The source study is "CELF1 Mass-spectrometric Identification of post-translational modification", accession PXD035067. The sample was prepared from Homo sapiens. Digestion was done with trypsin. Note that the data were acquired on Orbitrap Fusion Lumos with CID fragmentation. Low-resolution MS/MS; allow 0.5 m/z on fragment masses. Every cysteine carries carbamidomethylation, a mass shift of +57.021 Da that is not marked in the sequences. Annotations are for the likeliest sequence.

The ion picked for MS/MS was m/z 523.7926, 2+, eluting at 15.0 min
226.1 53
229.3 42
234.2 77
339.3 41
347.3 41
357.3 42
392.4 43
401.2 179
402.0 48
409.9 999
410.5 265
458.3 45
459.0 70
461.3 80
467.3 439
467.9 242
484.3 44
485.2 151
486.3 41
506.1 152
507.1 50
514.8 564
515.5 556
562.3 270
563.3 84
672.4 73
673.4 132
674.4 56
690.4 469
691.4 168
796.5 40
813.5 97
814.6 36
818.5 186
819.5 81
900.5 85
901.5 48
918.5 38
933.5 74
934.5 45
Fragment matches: y2+ +SK (234.2), y3+ +L (347.3), y4+ +N (461.3), y5+ +T (562.3), y6+ +Q (690.4), y7+ +K (818.5), y7++ (409.9), y8+ +D (933.5), b2+ +ID (229.3), b3+ +K (357.3), b4+ +Q (485.2), b7+ +TNL (813.5), b8+ +S (900.5), y6-NH3+ (673.4), y8-H2O++ (458.3), b3-H2O+ (339.3), b7-NH3+ (796.5), y8++ or b4-H2O+ (467.3), p-H2O++ (514.8), b4+ M+1 (486.3), y5+ M+1 (563.3), y6-NH3+ M+1 (674.4), y6+ M+1 (691.4), b7+ M+1 (814.6), y7+ M+1 (819.5), b8+ M+1 (901.5), y8+ M+1 (934.5)
ID: IDKQTNLSK
Conf.: 0.99
Calculated monoisotopic mass: 1045.5768 Da | Precursor mass error: -5.8 ppm | Bonds covered: 8 of 8 | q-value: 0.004 | Neutral mass: 1045.571 Da | Termini: one end was not made by the enzyme | Order not fixed by the main ion series: none